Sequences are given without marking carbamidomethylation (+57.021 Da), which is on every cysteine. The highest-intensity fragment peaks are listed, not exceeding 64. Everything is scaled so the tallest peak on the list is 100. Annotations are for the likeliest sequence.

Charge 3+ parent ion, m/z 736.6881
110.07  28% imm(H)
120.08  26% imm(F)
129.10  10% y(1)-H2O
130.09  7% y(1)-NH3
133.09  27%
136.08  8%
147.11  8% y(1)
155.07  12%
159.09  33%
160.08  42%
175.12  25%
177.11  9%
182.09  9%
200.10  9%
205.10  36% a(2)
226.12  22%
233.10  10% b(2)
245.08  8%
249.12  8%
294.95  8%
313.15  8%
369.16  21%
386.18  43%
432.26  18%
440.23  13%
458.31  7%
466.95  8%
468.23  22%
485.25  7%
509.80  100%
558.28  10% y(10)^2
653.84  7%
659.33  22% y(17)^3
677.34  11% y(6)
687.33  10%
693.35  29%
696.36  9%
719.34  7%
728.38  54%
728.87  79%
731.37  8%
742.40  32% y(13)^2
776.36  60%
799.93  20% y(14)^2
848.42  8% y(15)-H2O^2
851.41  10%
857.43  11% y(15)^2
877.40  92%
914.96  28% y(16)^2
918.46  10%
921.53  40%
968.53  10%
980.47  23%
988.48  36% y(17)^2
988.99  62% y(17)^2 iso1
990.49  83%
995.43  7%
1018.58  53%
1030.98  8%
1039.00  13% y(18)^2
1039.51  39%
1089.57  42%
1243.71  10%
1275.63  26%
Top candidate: MTFDDDIRVPFGHAHNHAK 99%
Modified residues: none | Calculated monoisotopic mass: 2207.0331 Da | Mass error: +4.3 ppm | Cleavages seen: 9 of 18 | Source protein: Armadillo repeat-containing protein 6 (ARMC6, Q6NXE6) | Protein positions: 249-267 | Precursor neutral mass: 2207.042 Da | Residues the ladder does not order: I7-V9, P10-H13, A14-A18

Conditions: Material from Homo sapiens was analysed. The technique used to fragment the peptides was HCD.